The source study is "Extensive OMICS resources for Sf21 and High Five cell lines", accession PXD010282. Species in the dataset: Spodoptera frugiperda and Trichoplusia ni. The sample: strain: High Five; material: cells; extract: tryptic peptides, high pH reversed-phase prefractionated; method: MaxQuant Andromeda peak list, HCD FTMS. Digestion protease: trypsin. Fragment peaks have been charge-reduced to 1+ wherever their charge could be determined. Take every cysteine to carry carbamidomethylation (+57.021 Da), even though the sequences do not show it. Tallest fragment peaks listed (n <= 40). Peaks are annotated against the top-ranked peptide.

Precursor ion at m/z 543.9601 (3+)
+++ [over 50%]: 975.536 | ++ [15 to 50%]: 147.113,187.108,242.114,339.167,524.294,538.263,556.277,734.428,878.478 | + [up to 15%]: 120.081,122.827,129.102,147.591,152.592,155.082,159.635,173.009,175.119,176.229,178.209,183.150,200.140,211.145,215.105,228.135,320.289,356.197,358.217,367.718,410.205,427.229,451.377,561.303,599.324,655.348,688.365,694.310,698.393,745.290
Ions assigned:
y1+ +K: 147.113
y4+ +FVM: 524.294
y6+ +PI: 734.428
y6++: 367.718
y8+ +GS: 878.478
y9+ +P: 975.536
b2+ +QV: 228.135
b3+ +Q: 356.197
b4+ +A: 427.229
b5+ +E: 556.277
b6+ +V: 655.348
y1-H2O+: 129.102
b3-NH3+: 339.167
b4-NH3+: 410.205
b5-H2O+: 538.263
a2+: 200.140
int. PG: 155.082
int. PI-CO: 183.150
int. PI: 211.145
int. PGS: 242.114
int. PGSPIF: 599.324
imm(F): 120.081
Proposed peptide: QVQAEVPGSPIFVMK
Confidence: 0.99
Modified residues: none
Formula: C74H120N18O21S
Mass error: -0.7 ppm
Share of listed intensity explained: 78%
Cleavages seen: 9 of 14
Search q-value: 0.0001
Order not fixed by the main ion series: Q1-V2, G8-S9, P10-I11, F12-M14